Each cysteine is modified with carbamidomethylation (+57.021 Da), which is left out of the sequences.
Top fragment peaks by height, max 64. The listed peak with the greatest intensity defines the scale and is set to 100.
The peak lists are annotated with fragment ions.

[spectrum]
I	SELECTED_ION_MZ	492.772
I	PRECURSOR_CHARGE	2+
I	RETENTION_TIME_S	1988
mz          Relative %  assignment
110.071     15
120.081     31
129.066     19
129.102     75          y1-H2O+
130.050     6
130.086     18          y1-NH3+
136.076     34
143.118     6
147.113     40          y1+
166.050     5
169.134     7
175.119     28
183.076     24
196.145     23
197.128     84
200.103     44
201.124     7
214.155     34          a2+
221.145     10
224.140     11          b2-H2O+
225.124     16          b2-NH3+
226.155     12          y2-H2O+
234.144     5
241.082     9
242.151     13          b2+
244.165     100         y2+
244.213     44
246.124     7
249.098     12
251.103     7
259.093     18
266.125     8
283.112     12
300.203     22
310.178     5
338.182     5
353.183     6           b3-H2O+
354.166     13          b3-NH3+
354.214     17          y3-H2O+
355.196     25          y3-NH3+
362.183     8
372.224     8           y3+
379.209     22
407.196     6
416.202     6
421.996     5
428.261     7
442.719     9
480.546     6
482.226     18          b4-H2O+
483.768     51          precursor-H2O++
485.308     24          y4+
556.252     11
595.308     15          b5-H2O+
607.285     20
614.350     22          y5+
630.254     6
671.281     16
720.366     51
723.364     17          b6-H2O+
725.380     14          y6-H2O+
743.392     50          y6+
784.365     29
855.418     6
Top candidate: QIEEIQPK [99%]
Formula: C43H73N11O15; Intensity explained: 46%; Backbone bonds with an ion: 6 of 7; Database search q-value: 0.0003; Source protein: Long chain 3-ketoacyl-CoA thiolase (EHI_074170, C4M306); Neutral mass: 983.529 Da

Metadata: The sample originates from Entamoeba histolytica HM-1:IMSS. Protein cleavage by trypsin. Tandem mass spectra were obtained on Orbitrap Fusion Lumos.